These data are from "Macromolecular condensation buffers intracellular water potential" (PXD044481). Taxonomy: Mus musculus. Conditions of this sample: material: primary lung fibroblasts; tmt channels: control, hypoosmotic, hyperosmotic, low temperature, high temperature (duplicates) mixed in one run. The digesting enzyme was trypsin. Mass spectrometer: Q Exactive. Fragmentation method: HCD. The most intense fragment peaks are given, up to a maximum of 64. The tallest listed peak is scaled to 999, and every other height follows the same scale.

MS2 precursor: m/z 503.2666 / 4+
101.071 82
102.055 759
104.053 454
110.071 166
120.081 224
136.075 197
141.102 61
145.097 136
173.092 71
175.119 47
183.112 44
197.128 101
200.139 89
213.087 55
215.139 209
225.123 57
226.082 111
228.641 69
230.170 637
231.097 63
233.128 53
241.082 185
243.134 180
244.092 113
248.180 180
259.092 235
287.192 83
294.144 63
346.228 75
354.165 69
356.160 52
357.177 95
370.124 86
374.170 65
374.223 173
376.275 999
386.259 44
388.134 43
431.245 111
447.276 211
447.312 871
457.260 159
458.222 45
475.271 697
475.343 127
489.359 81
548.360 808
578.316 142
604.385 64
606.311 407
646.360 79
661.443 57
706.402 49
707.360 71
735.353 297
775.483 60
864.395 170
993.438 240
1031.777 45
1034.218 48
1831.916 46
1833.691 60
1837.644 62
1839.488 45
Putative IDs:
1. (tmt)-GSTMEEELENITAK(tmt) (prob. 99%)
Theoretical neutral mass: 2009.0393 Da
Matched intensity: 79%
Bond coverage: 12 of 13
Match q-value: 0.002
Source protein: Cytosolic phospholipase A2 (Pla2g4a, P47713)
Protein positions: 414-427
Taxon: Mus musculus
Measured neutral mass: 2009.037 Da
Annotated peaks: 102.055 is imm. E; 104.053 is imm. M; 145.097 is internal-TA-CO; 173.092 is internal-TA; 197.128 is internal-IT-H2O; 215.139 is internal-IT; 225.123 is internal-EL-H2O; 226.082 is internal-EN-H2O; 230.170 is whole tag; 231.097 is internal-EE-CO; 241.082 is internal-EE-H2O; 243.134 is internal-EL; 244.092 is internal-EN; 259.092 is internal-EE; 287.192 is b1; 346.228 is a2; 357.177 is internal-LEN; 370.124 is internal-EEE-H2O; 374.223 is b2; 376.275 is y1; 388.134 is internal-EEE; 447.276 is a3; 447.312 is y2; 457.260 is b3-H2O; 458.222 is internal-ENIT; 475.271 is b3; 548.360 is y3; 578.316 is a4; 606.311 is b4; 661.443 is y4; 707.360 is a5; 735.353 is b5; 775.483 is y5; 864.395 is b6; 993.438 is b7